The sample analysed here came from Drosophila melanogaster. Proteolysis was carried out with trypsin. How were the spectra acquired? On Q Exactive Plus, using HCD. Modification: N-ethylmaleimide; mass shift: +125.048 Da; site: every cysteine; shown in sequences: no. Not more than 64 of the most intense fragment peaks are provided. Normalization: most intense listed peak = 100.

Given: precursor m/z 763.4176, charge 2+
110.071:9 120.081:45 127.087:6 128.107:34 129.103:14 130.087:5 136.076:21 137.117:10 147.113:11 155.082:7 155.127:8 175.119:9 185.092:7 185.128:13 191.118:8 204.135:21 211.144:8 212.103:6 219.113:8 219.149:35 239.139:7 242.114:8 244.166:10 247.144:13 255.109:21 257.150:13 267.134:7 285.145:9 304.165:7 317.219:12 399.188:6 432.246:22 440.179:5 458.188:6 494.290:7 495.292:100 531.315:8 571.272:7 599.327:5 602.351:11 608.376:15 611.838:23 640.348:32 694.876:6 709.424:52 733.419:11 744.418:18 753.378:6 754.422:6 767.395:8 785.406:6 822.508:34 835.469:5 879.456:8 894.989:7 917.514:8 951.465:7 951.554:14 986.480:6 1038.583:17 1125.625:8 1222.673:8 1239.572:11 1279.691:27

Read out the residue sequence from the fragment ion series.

The precursor ion at m/z 763.4176 carries charge 2+, so its neutral mass is 1524.821 Da.

Here is the y series, read from the C-terminus and starting from water plus a proton (19.018):
y1 185.128: +166.110 = R(+10.01)
y(n) 495.292: +310.164 = a gap that this step does not resolve
y(n) 608.376: +113.084 = L/I
y(n) 709.424: +101.048 = T
y(n) 822.508: +113.084 = L/I
y(n) 951.554: +129.046 = E
y(n) 1038.583: +87.029 = S
y(n) 1125.625: +87.042 = S
y(n) 1222.673: +97.048 = P
y(n) 1279.691: +57.018 = G
Remaining mass between the last y ion and MH+: 246.14 = a gap, perhaps F + V

b-ion ladder, read starting at the N-terminus, from a single proton (1.007):
b2 247.144: +246.137 = a gap, perhaps F + V
b3 304.165: +57.021 = G

The steps fix (246.137 Da)GPSSELTL(310.164 Da)R[+10.0083], where a mass stands for residues that they leave open. Leu and Ile weigh the same, so both are written L.

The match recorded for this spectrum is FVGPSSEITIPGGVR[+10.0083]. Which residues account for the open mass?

- FV: calculated 246.137, observed 246.137
- PGGV: calculated 310.164, observed 310.164
The peptide's calculated mass is 1524.818 Da.

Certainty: 99%
Marked peaks:
m/z 185.13: y_1
m/z 495.29: y_5
m/z 608.38: y_6
m/z 709.42: y_7
m/z 822.51: y_8
m/z 951.55: y_9
m/z 1038.58: y_10
m/z 1125.63: y_11
m/z 1222.67: y_12
m/z 611.84: y_12^2
m/z 1279.69: y_13
m/z 640.35: y_13^2
m/z 247.14: b_2
m/z 304.17: b_3
m/z 219.15: a_2
m/z 127.09: internal GP-CO
m/z 155.08: internal GP
m/z 185.09: internal PS
m/z 211.14: internal IP
m/z 212.10: internal PGG
m/z 242.11: internal GPS
m/z 120.08: F immonium